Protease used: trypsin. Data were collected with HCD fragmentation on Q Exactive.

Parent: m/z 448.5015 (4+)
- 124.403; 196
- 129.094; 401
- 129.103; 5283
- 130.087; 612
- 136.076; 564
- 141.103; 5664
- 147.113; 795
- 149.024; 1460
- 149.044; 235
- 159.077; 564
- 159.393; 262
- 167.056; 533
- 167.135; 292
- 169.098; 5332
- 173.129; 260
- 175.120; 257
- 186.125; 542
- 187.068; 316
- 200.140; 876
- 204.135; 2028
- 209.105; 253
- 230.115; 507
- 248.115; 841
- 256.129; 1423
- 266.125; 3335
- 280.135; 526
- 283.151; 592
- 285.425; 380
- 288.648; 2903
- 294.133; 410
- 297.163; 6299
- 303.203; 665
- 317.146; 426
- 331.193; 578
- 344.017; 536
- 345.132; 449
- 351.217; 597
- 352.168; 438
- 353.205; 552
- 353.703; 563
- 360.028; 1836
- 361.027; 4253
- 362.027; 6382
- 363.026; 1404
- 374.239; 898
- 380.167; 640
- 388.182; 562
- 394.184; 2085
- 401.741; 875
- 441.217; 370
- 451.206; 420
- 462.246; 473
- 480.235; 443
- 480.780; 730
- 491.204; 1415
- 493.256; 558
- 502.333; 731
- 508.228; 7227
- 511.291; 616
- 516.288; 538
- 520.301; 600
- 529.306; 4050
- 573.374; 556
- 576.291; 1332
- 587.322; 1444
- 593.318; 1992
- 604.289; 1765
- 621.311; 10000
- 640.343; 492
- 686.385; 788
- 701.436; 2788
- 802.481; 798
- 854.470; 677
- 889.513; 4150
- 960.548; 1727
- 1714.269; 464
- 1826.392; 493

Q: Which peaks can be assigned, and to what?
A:
- 147.113: y(1) +K
- 204.135: y(2) +G
- 303.203: y(3) +V
- 374.239: y(4) +A
- 502.333: y(5) +K
- 573.374: y(6) +A
- 701.436: y(8) +GA
- 351.217: y(8) 2+
- 802.481: y(9) +T
- 401.741: y(9) 2+
- 889.513: y(10) +S
- 960.548: y(11) +A
- 480.780: y(11) 2+
- 529.306: y(12) 2+ +P
- 353.205: y(12) 3+
- 266.125: b(3) +GAH
- 394.184: b(4) +Q
- 508.228: b(5) +N
- 621.311: b(6) +I
- 129.103: y(1)-H2O
- 130.087: y(1)-NH3
- 186.125: y(2)-H2O
- 520.301: y(12)-H2O 2+
- 248.115: b(3)-H2O
- 491.204: b(5)-NH3
- 604.289: b(6)-NH3
- 480.235: a(5)
- 593.318: a(6)
- 141.103: int. PA-CO
- 159.077: int. AS
- 169.098: int. PA
- 200.140: int. AK
- 209.105: int. AH
- 230.115: int. TGA
- 256.129: int. PAS
- 317.146: int. ASTG
- 380.167: int. HQN
- 451.206: int. AHQN
- 493.256: int. HQNI

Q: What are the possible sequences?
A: GAHQNIIPASTGAAKAVGK
ID confidence: 0.99
Other candidates: none

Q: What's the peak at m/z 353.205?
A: Assignment for m/z 353.205: y(12) 3+, i.e. the last 12 residues (PASTGAAKAVGK), charge 3+.